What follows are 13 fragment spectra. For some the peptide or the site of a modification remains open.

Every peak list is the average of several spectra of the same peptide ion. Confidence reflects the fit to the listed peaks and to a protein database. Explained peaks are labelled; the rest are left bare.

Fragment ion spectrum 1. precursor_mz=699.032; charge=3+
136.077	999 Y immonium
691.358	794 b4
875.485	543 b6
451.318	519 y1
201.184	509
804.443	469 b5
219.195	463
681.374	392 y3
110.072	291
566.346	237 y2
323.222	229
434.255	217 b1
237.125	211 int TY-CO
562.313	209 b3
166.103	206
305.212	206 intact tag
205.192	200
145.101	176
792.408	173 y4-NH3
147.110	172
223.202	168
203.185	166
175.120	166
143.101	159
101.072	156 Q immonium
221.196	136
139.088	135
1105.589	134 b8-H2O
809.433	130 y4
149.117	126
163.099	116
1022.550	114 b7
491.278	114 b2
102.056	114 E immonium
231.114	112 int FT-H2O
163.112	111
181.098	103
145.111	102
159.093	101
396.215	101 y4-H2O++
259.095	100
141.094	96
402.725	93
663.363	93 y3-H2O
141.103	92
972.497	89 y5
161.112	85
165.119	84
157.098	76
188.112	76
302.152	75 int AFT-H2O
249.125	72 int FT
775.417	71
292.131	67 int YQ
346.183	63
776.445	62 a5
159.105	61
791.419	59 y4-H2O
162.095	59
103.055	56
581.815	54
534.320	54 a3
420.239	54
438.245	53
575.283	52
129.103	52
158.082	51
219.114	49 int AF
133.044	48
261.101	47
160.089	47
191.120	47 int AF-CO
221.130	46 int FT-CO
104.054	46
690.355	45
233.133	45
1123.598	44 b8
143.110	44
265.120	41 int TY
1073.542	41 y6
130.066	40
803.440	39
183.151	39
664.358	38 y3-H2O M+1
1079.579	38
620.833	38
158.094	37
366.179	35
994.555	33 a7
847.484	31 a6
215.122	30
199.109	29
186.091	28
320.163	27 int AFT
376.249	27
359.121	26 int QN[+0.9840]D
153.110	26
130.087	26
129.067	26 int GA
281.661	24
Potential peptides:
1. [+304.2054]-EGAELAFTYQN[+0.9840]DK[+304.2054] | 0.99
Calculated monoisotopic mass: 2094.0731 Da; Bonds covered: 12 of 12; From protein: Enoyl-[acyl-carrier-protein] reductase [NADH] FabI (fabI, P0AEK4)

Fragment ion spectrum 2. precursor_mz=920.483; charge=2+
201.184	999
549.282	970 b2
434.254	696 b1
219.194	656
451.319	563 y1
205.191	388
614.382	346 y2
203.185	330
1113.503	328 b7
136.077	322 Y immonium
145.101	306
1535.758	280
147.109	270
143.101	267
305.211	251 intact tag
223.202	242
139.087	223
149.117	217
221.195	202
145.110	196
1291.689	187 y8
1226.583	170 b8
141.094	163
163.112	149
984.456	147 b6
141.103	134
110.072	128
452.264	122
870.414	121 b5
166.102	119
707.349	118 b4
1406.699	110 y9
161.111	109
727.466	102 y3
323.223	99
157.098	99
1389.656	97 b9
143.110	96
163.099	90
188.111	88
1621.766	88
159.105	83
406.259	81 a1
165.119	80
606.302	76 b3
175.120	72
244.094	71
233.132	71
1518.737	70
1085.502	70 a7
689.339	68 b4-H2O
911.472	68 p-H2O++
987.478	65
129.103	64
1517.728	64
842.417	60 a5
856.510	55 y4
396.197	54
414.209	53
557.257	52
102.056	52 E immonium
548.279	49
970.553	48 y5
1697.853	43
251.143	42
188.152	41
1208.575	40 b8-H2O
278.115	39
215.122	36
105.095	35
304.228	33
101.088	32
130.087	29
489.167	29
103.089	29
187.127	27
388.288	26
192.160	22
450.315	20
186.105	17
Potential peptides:
1. [+304.2054]-EN[+0.9840]GTYNEIYK[+304.2054] | 0.99
Calculated monoisotopic mass: 1838.9512 Da; Bonds covered: 9 of 9; From protein: Glutamine-binding periplasmic protein (glnH, P0AEQ3)

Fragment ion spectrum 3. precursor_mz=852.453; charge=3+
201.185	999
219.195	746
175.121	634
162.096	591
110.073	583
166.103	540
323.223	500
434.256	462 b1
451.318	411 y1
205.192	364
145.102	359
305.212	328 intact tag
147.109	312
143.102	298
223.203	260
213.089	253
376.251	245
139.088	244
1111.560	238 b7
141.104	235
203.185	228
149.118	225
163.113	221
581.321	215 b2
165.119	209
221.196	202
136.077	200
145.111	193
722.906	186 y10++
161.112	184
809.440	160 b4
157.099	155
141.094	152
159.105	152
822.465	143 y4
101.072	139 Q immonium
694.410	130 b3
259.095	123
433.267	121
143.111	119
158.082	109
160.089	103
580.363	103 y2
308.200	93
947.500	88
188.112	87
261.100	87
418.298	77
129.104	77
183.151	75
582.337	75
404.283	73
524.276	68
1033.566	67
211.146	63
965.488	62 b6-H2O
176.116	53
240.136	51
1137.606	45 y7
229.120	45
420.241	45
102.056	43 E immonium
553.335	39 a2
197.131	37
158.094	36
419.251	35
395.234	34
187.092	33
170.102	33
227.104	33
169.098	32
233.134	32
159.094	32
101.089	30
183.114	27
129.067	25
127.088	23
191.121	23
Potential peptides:
1. [+304.2054]-EFIDSSQPPLSEVNQEK[+304.2054] | 0.99
Calculated monoisotopic mass: 2554.3376 Da; Bonds covered: 9 of 16; From protein: Uncharacterized sulfatase YdeN (ydeN, P77318)

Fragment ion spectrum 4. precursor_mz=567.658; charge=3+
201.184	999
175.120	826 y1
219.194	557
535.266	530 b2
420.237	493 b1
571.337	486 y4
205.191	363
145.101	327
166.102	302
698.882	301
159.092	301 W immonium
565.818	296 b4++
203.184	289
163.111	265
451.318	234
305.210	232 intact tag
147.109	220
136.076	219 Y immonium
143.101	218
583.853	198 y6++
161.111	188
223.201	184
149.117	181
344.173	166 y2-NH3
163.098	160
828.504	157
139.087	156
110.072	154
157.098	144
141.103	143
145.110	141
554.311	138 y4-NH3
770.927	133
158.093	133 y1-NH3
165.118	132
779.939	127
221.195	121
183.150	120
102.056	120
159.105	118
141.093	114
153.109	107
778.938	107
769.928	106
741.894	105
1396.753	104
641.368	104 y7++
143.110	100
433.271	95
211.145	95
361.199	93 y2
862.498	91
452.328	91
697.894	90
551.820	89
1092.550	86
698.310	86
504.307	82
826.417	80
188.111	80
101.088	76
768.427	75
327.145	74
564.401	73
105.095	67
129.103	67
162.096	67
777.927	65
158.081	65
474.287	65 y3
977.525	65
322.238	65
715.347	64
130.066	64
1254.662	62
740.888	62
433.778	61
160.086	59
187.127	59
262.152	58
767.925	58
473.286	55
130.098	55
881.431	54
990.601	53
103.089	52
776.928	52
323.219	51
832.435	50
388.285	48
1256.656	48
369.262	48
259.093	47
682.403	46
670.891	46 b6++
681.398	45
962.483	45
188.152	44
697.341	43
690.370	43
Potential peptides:
1. [+304.2054]-DDYK[+304.2054]PLWR | 0.99
Calculated monoisotopic mass: 1699.9507 Da; Bonds covered: 6 of 7; From protein: Probable fructoselysine/psicoselysine transporter FrlA (frlA, P45539)

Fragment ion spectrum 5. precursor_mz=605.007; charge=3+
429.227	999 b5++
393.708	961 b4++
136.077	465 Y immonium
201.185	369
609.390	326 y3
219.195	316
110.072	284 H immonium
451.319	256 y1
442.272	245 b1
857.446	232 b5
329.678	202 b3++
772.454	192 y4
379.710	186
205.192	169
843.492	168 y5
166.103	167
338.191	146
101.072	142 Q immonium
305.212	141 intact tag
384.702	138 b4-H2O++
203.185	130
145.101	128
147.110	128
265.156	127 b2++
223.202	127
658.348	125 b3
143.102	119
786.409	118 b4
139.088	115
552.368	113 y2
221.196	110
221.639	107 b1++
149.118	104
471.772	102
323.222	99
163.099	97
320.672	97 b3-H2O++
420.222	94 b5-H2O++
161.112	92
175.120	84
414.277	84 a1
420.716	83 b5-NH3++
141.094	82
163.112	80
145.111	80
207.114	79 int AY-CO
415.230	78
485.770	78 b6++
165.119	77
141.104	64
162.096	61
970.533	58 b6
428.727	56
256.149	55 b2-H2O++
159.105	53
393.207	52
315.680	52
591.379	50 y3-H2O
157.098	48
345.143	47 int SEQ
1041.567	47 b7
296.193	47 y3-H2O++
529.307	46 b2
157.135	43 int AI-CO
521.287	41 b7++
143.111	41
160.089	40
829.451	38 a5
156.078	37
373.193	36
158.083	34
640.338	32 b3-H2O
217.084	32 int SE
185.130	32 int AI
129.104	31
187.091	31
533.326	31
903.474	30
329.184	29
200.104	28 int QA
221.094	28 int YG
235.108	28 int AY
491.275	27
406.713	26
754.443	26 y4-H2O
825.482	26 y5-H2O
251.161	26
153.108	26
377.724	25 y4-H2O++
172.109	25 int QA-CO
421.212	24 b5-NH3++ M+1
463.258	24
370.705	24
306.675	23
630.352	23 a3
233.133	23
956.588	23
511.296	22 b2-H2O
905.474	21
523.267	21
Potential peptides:
1. [+304.2054]-HSEQAIAYGTK[+304.2054] | 0.99
Calculated monoisotopic mass: 1811.9991 Da; Bonds covered: 10 of 10; From protein: Succinate--CoA ligase [ADP-forming] subunit alpha (sucD, P0AGE9)

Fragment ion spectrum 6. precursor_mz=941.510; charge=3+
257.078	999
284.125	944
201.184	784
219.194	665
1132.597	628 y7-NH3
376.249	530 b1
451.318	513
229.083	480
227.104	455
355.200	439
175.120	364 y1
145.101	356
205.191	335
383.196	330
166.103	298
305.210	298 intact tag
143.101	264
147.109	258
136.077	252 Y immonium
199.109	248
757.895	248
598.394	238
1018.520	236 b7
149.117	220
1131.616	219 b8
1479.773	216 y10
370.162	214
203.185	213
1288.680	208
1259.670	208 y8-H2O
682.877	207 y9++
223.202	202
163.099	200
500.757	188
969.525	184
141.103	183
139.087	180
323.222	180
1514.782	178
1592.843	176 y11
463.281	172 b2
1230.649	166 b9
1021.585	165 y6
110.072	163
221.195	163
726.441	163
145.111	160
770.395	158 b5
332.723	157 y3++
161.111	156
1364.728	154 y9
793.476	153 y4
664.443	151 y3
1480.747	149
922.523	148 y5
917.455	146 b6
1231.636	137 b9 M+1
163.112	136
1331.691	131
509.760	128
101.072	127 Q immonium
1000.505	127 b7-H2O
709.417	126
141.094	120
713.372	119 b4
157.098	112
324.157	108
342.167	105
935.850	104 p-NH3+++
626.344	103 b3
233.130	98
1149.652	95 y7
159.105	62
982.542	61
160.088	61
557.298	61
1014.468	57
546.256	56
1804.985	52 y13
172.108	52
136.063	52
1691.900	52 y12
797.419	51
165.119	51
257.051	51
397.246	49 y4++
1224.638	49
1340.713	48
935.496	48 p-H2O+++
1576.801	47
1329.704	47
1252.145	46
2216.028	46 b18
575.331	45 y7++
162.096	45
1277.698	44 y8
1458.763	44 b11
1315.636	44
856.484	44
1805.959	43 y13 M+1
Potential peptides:
1. [+304.2054]-ASYSGFTLVLDSQQVEEGK[+304.2054]R | 0.99
Calculated monoisotopic mass: 2821.5071 Da; Bonds covered: 19 of 19; From protein: Protein YjdN (yjdN, P16681)

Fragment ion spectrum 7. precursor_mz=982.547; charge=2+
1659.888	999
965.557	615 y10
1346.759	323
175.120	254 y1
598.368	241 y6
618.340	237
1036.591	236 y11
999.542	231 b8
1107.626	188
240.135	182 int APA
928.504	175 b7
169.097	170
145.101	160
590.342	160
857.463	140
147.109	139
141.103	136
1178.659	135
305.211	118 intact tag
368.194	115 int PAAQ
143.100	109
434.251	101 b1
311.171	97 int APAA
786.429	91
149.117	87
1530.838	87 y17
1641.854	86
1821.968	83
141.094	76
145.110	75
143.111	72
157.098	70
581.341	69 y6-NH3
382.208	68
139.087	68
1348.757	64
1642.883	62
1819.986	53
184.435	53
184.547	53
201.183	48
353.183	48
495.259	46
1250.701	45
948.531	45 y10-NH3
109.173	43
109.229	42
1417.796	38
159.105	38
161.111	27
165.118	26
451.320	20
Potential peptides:
1. [+304.2054]-ESAPAAPAPAAQPALAAR | 0.80
2. [+304.2054]-ESAPAPAAPAAQPALAAR | 0.10

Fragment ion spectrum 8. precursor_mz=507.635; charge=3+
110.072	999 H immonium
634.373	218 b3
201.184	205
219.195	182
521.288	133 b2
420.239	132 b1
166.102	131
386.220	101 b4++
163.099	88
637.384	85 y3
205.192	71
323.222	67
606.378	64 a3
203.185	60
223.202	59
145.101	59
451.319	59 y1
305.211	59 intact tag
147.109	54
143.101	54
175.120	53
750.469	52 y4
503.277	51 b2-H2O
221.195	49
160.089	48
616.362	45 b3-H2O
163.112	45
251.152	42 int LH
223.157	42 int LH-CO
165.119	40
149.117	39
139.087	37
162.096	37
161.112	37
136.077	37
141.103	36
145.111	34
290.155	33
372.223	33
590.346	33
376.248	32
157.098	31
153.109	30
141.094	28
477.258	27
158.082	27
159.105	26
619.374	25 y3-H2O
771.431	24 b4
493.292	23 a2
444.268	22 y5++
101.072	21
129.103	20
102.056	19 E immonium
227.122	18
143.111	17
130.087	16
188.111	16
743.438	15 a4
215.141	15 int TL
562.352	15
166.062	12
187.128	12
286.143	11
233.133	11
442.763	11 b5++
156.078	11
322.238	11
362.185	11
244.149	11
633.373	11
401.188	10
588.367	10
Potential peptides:
1. [+304.2054]-DTLHLEGK[+304.2054] | 0.99
Calculated monoisotopic mass: 1519.8820 Da; Bonds covered: 6 of 7; From protein: Small ribosomal subunit protein bS1 (rpsA, P0AG67)

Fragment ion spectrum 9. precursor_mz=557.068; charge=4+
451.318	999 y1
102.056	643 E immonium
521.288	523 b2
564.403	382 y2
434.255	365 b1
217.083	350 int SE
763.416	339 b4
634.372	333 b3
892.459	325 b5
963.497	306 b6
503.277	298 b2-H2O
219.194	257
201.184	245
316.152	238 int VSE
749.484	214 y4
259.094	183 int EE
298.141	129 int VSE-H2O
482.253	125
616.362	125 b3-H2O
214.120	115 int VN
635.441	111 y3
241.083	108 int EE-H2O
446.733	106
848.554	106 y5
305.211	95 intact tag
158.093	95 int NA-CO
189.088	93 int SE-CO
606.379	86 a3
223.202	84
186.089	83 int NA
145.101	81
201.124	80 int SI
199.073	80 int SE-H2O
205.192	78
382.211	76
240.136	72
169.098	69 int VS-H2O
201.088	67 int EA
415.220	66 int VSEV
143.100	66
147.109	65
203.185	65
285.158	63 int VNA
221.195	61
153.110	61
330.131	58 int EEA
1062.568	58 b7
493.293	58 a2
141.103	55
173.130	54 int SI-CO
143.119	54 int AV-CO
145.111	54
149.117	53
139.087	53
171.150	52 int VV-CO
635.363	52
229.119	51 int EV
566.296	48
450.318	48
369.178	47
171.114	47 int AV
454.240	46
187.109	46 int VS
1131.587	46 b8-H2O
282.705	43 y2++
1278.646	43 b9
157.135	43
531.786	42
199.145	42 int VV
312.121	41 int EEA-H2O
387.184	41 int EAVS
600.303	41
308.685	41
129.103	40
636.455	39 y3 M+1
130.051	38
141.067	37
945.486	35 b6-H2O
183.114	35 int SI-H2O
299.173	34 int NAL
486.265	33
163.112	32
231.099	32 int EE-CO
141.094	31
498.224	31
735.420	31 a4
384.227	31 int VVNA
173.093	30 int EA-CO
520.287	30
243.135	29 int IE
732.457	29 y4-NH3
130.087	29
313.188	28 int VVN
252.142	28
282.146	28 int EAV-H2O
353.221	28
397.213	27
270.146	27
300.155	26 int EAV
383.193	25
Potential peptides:
1. [+304.2054]-ESIEEAVSEVVNALK[+304.2054] | 0.99
Calculated monoisotopic mass: 2224.2412 Da; Bonds covered: 13 of 14; From protein: Energy-dependent translational throttle protein EttA (ettA, P0A9W3)

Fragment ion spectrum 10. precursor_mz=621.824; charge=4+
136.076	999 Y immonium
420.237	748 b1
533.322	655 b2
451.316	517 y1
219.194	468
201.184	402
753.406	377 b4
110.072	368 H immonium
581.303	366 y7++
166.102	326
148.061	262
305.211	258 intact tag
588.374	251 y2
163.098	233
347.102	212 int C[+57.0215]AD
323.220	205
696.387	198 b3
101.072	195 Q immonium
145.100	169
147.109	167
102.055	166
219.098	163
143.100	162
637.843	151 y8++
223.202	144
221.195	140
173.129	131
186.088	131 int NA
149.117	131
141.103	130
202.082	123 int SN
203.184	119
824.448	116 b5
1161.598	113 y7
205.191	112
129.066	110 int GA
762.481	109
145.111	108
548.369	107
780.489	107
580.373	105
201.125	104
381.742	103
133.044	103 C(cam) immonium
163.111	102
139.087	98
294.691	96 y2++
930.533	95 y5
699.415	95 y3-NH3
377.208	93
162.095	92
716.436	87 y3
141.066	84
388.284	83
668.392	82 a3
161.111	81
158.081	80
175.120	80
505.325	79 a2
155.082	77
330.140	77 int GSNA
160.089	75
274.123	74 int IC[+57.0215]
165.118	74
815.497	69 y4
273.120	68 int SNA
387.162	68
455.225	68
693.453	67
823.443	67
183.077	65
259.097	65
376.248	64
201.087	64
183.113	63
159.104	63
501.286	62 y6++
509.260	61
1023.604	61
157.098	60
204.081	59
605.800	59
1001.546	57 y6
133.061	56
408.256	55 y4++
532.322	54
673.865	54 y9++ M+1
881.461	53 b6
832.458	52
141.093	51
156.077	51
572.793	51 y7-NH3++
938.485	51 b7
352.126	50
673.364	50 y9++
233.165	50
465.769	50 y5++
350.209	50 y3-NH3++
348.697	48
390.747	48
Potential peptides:
1. [+304.2054]-DLYGAGGSNAIC[+57.0215]ADVQHK[+304.2054] | 0.99
Calculated monoisotopic mass: 2483.2688 Da; Bonds covered: 16 of 17; From protein: HTH-type transcriptional regulator RpiR (rpiR, P0ACS7)

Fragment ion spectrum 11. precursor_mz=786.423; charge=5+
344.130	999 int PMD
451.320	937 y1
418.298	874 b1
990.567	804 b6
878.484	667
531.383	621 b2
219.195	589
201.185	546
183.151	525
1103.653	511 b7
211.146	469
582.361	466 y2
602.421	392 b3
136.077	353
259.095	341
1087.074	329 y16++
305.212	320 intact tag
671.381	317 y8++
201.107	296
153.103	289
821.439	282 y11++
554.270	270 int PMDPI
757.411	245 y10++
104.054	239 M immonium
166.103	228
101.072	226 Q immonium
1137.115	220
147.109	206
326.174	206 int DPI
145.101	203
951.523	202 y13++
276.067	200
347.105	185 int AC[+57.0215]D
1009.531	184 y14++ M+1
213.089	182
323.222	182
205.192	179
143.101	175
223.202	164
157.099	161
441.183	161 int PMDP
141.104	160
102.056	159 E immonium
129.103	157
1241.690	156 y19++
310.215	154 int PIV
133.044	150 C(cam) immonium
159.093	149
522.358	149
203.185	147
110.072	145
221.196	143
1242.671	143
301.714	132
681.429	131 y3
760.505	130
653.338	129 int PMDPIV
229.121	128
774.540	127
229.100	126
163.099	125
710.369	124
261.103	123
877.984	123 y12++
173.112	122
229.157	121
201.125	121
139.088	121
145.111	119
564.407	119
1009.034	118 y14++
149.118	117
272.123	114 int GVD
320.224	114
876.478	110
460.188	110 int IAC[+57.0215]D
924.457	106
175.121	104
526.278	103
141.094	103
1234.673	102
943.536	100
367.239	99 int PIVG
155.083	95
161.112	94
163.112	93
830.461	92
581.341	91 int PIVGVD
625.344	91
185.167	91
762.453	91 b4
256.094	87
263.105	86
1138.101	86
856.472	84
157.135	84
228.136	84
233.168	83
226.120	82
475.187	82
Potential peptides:
1. [+304.2054]-IIAC[+57.0215]DLLPMDPIVGVDFLQGDFRDELVMK[+304.2054] | 0.99
Calculated monoisotopic mass: 3927.0809 Da; Bonds covered: 17 of 28; From protein: Ribosomal RNA large subunit methyltransferase E (rlmE, P0C0R7)

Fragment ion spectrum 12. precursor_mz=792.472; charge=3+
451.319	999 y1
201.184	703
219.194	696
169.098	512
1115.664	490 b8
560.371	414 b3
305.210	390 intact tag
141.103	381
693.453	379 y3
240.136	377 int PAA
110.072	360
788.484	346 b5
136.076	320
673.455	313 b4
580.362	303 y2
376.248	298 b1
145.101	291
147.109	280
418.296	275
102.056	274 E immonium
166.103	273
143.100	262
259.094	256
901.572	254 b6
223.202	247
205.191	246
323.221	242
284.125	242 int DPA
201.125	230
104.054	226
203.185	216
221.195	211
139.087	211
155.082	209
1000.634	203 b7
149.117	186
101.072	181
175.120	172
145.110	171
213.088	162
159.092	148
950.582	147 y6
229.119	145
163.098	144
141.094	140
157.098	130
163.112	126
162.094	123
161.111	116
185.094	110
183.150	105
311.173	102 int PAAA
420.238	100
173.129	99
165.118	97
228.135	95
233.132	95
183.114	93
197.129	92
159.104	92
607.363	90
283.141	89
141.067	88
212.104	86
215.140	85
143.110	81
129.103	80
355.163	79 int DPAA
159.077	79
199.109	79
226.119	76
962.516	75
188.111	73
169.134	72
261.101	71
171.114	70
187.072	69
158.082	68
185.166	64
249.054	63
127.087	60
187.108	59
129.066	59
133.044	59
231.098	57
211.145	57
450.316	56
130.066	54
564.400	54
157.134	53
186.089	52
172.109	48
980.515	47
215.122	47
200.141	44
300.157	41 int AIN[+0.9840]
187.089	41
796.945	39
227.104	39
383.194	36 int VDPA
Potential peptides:
1. [+304.2054]-ALAIN[+0.9840]LVDPAAAGTVIEK[+304.2054] | 0.99
Calculated monoisotopic mass: 2374.3933 Da; Bonds covered: 11 of 17; From protein: D-galactose/methyl-galactoside binding periplasmic protein MglB (mglB, P0AEE5)

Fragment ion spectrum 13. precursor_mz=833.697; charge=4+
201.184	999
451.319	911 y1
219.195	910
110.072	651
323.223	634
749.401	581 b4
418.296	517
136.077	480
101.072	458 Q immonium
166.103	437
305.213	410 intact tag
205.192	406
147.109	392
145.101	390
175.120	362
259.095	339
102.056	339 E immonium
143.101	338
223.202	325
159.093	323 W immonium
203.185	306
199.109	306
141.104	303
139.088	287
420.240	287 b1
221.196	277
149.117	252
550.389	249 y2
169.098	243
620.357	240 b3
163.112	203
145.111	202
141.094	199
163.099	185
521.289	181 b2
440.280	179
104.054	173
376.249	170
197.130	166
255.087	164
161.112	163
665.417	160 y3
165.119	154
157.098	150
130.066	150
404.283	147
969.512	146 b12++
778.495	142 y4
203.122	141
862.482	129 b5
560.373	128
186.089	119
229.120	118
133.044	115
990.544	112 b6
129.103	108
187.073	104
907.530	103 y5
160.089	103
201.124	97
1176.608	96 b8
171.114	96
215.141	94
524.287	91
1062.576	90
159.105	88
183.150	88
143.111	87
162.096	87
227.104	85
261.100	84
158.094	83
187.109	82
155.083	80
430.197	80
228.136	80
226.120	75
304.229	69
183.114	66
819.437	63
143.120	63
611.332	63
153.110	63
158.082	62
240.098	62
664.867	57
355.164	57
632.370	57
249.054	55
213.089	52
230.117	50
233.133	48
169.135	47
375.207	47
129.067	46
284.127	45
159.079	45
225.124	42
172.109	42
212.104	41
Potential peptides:
1. [+304.2054]-DTVEIQGEVDK[+304.2054]DWN[+0.9840]SVEIDVK[+304.2054] | 0.99
Calculated monoisotopic mass: 3330.7599 Da; Bonds covered: 13 of 20; From protein: Protein YgiW (ygiW, P0ADU5)

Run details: Organism of origin: Escherichia coli. MS/MS fragmentation: HCD.